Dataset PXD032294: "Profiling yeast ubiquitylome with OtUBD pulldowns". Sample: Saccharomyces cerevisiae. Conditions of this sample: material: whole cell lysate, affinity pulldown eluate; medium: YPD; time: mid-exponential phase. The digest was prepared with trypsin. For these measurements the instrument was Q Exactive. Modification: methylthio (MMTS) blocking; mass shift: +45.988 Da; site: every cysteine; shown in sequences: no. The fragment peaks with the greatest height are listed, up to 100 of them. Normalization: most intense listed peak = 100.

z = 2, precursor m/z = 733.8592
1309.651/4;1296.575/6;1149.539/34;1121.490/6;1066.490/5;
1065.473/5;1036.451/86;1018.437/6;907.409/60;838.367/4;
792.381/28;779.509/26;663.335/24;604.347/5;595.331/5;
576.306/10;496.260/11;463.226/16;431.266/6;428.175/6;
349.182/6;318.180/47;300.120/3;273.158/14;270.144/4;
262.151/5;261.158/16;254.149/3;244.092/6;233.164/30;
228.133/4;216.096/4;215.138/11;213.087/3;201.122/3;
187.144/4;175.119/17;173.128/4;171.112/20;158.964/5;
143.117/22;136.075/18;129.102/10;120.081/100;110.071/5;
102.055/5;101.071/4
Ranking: {"GLFLEDESLNSSR": "99%"}
Molecular formula: C62H99N17O24
Monoisotopic mass: 1465.7049 Da
Precursor mass error: -0.7 ppm
Backbone bonds with an ion: 11 of 12
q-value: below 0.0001
Measured neutral mass: 1465.704 Da
Assignments:
| m/z | ion |
|---|---|
| 175.12 | y1 |
| 262.15 | y2 |
| 349.18 | y3 |
| 463.23 | y4 |
| 576.31 | y5 |
| 663.34 | y6 |
| 792.38 | y7 |
| 907.41 | y8 |
| 1036.45 | y9 |
| 1149.54 | y10 |
| 171.11 | b2 |
| 318.18 | b3 |
| 431.27 | b4 |
| 1018.44 | y9-H2O |
| 143.12 | a2 |
| 173.13 | internal SL-CO |
| 201.12 | internal SL |
| 228.13 | internal LN |
| 233.16 | internal LF-CO |
| 261.16 | internal LF |
| 102.06 | immonium E |
| 120.08 | immonium F |